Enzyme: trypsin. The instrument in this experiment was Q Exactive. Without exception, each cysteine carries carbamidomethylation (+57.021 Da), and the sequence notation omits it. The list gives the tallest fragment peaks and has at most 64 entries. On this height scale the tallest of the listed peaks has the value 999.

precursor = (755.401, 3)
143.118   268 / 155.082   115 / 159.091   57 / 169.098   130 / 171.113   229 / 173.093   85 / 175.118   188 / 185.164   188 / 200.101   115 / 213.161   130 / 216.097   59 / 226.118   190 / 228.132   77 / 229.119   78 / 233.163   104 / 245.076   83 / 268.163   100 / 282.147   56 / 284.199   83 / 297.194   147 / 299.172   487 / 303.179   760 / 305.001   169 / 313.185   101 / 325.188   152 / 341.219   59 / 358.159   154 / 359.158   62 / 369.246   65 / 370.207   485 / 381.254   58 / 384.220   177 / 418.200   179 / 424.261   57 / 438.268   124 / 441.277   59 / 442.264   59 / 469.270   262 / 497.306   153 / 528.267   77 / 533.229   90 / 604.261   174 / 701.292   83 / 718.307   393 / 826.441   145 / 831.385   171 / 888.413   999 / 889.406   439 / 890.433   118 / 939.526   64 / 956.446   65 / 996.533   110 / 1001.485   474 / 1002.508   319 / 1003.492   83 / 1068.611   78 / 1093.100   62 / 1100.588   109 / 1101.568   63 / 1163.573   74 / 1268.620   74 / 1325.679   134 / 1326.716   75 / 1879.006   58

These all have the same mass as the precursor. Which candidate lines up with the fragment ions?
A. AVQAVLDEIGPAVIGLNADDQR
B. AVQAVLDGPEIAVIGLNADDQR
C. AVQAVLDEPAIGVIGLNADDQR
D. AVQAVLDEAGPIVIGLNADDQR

Option A. Count of matched b and y ions: 18 for A, 14 for B, 15 for C and 15 for D.

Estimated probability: 0.99
Peak identities:
143.118: a2
155.082: int. GP
169.098: int. PA
171.113: b2
175.118: y1
185.164: int. VL-CO
200.101: int. QA
213.161: int. VL
226.118: int. GPA
228.132: int. VQ
229.119: int. LD
245.076: int. DE
268.163: int. IGP
282.147: b3-NH3
299.172: b3
303.179: y2
325.188: int. GPAV
341.219: int. AVIG
358.159: int. LDE
370.207: b4
418.200: y3
438.268: int. PAVIG
441.277: a5
469.270: b5
533.229: y4
604.261: y5
701.292: y6-NH3
718.307: y6
826.441: b8
831.385: y7
888.413: y8
939.526: b9
996.533: b10
1001.485: y9
1100.588: y10
1325.679: y13